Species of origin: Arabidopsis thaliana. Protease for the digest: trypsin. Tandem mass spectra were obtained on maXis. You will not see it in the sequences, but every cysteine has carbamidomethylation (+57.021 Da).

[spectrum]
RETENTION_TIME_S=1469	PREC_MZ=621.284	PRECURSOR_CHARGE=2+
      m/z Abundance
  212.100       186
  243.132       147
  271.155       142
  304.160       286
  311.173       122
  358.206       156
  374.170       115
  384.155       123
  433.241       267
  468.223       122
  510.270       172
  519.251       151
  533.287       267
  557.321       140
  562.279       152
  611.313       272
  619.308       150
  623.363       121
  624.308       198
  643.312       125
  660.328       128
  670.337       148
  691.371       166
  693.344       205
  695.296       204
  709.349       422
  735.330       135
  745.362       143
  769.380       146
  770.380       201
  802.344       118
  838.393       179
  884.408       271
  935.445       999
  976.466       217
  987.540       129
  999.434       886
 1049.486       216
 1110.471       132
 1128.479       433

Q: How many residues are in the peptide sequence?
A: The peptide has 11 residues.

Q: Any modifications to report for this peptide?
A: No, there is none to report.

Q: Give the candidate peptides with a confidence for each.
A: {"IEDDGTTSTFR": 0.99}

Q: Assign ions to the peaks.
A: 243.132 b2 | 510.270 y4 | 611.313 y5 | 769.380 y7 | 884.408 y8 | 999.434 y9 | 1110.471 y10-H2O | 1128.479 y10

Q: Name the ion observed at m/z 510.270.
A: The identity of the m/z 510.270 peak is y4: the last 4 residues (STFR), charge 1+.

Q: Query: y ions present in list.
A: y4, y5, y7, y8, y9 and y10.

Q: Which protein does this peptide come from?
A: Protein FAR1-RELATED SEQUENCE 3 (FRS3, Q9ZVC9), residues 504 to 514; the same sequence is also encoded elsewhere (other genes: 4).

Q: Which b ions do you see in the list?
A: b2.